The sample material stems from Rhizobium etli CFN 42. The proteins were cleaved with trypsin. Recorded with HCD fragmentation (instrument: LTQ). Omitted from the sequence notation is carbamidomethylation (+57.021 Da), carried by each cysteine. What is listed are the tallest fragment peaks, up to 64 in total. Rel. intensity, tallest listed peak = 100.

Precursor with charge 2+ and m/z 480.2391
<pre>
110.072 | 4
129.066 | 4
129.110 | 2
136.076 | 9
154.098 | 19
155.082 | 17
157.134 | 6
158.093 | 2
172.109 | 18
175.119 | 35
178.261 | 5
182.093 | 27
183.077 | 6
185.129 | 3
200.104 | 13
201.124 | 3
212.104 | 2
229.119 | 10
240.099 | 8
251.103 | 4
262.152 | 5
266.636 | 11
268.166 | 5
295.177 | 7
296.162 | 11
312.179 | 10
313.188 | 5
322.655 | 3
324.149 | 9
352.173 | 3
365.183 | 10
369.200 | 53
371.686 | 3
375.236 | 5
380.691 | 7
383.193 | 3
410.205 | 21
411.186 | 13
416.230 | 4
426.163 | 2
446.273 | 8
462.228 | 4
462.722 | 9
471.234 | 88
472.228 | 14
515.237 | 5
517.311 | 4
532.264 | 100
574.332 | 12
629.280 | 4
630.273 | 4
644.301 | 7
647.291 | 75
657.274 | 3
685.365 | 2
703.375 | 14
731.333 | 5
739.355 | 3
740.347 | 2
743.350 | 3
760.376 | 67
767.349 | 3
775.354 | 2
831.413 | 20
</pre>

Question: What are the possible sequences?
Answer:
1. QALDYGHR (0.99)

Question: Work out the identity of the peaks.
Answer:
532.264 → y4
471.234 → prec-H2O++
647.291 → y5
760.376 → y6
369.200 → y3
175.119 → y1
182.093 → b2-H2O
410.205 → b4-H2O
831.413 → y7
172.109 → a2
200.104 → b2
411.186 → b4-NH3
296.162 → b3-NH3
266.636 → y4++
312.179 → y2
229.119 → internal LD
324.149 → y5++
136.076 → imm(Y)
380.691 → y6++
295.177 → b3-H2O
183.077 → b2-NH3
157.134 → internal AL-CO
313.188 → b3
515.237 → y4-NH3
110.072 → imm(H)
629.280 → y5-H2O
201.124 → internal LD-CO
767.349 → b7-H2O
371.686 → y6-H2O++
743.350 → y6-NH3
185.129 → internal AL
352.173 → y3-NH3
158.093 → y1-NH3

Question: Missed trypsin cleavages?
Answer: No missed sites.